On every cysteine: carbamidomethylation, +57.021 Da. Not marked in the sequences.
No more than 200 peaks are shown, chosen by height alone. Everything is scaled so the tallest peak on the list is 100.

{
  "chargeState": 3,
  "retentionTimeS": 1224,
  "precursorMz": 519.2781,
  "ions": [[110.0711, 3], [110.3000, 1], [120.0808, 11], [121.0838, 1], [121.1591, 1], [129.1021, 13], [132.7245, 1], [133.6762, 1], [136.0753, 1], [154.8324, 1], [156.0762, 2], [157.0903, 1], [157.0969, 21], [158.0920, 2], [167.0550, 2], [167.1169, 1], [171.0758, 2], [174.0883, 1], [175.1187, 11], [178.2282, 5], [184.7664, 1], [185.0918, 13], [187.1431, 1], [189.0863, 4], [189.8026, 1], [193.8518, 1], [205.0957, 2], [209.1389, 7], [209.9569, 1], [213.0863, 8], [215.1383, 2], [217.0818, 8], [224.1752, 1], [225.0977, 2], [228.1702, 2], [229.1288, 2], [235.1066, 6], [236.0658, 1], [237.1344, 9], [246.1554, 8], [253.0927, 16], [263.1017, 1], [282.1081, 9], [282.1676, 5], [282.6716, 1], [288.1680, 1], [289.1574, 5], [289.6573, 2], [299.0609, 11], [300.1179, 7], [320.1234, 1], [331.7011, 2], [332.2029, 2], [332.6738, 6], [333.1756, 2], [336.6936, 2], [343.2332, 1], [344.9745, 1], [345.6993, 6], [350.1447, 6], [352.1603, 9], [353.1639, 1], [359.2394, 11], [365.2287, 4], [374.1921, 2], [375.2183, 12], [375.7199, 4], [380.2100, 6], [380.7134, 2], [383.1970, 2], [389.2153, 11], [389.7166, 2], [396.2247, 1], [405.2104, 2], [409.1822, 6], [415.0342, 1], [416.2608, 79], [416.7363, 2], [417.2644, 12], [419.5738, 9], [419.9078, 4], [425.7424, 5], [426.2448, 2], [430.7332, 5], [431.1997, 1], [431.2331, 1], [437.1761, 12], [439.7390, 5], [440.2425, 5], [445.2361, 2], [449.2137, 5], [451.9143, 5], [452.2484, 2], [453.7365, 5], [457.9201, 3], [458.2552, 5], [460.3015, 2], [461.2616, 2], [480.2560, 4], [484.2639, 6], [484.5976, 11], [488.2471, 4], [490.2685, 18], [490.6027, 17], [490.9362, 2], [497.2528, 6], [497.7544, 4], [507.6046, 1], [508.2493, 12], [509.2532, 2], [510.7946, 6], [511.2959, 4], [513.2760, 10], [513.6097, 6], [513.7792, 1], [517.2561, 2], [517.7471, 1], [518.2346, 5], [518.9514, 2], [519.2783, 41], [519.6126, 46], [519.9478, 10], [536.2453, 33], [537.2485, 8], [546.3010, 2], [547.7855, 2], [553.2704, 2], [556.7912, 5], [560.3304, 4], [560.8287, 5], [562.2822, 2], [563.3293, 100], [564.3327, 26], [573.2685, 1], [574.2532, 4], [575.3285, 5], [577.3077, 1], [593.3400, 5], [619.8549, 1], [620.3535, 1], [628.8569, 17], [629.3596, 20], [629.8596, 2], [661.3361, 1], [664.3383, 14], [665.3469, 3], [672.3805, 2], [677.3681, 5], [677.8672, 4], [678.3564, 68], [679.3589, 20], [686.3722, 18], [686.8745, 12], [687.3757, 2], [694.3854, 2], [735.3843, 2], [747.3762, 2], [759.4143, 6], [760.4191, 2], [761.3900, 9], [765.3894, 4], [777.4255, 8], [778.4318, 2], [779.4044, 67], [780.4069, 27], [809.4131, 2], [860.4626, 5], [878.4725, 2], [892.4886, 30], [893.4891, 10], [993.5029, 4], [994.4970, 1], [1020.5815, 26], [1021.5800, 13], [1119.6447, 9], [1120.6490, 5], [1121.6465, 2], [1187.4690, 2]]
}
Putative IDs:
* SPN[Deamidated]HVKITDFGLAR	99%
Elemental formula: C69H110N20O21
Precursor mass error: -1.9 ppm
Backbone bonds with an ion: 13 of 13
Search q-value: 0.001
Stretches of unproven order: none
Annotation: y1 +R = 175.1187; y2 +A = 246.1554; y3 +L = 359.2394; y4 +G = 416.2608; y5 +F = 563.3293; y5^2 = 282.1676; y6 +D = 678.3564; y7 +T = 779.4044; y8 +I = 892.4886; y9 +K = 1020.5815; y9^2 = 510.7946; y10 +V = 1119.6447; y10^2 = 560.3304; y11^2 +H = 628.8569; y11^3 = 419.5738; y12^2 +N[Deamidated] = 686.3722; y12^3 = 457.9201; y13^3 +P = 490.2685; b2 +SP = 185.0918; b3 +N[Deamidated] = 300.1179; b4 +H = 437.1761; b5 +V = 536.2453; b6 +K = 664.3383; b6^2 = 332.6738; b7 +I = 777.4255; b7^2 = 389.2153; b8 +T = 878.4725; b8^2 = 439.7390; b9 +D = 993.5029; b9^2 = 497.2528; y1-NH3 = 158.0920; y2-NH3 = 229.1288; y5-NH3 = 546.3010; y7-H2O = 761.3900; y11-H2O^2 = 619.8549; y12-H2O^2 = 677.3681; b3-H2O = 282.1081; b7-H2O = 759.4143; b7-H2O^2 = 380.2100; b8-H2O = 860.4626; b8-H2O^2 = 430.7332; b9-H2O^2 = 488.2471; a2 = 157.0969; a4 = 409.1822; a5 = 508.2493; precursor-H2O^3 = 513.2760; precursor^3 = 519.2783; internal IT-CO = 187.1431; internal TD-CO = 189.0863; internal FG = 205.0957; internal HV-CO = 209.1389; internal PN[Deamidated] = 213.0863; internal IT = 215.1383; internal TD = 217.0818; internal N[Deamidated]H-CO = 225.0977; internal VK = 228.1702; internal DF-CO = 235.1066; internal HV = 237.1344; internal N[Deamidated]H = 253.0927; internal DF = 263.1017; internal DFG = 320.1234; internal KIT = 343.2332; internal PN[Deamidated]H = 350.1447; internal N[Deamidated]HV = 352.1603; internal HVK = 365.2287; internal PN[Deamidated]HV = 449.2137; internal N[Deamidated]HVK = 480.2560; internal PN[Deamidated]HVK = 577.3077; imm(H) = 110.0711; imm(F) = 120.0808; imm(F)+i = 121.0838; y5^2+i = 282.6716; b6^2+i = 333.1756; internal N[Deamidated]HV+i = 353.1639; b7-H2O^2+i = 380.7134; b7^2+i = 389.7166; y4+i = 417.2644; y11^3+i = 419.9078; b8-H2O^2+i = 431.2331; b8^2+i = 440.2425; y12^3+i = 458.2552; y13^3+i = 490.6027; y13^3+2i = 490.9362; b9^2+i = 497.7544; a5+i = 509.2532; y9^2+i = 511.2959; precursor-H2O^3+i = 513.6097; precursor^3+i = 519.6126; precursor^3+2i = 519.9478; b5+i = 537.2485; y10^2+i = 560.8287; y5+i = 564.3327; y11-H2O^2+i = 620.3535; y11^2+i = 629.3596; y11^2+2i = 629.8596; b6+i = 665.3469; y12-H2O^2+i = 677.8672; y6+i = 679.3589; y12^2+i = 686.8745; y12^2+2i = 687.3757; b7-H2O+i = 760.4191; b7+i = 778.4318; y7+i = 780.4069; y8+i = 893.4891; y9+i = 1021.5800; y10+i = 1120.6490; y10+2i = 1121.6465

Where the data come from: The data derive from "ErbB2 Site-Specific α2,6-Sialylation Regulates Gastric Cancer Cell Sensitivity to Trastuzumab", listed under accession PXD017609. Sample from Homo sapiens. Sample details: material: ErbB2 immunoprecipitate, gel band. The proteins underwent trypsin digestion. The mass spectrometer used was Orbitrap Fusion, with HCD as the fragmentation method.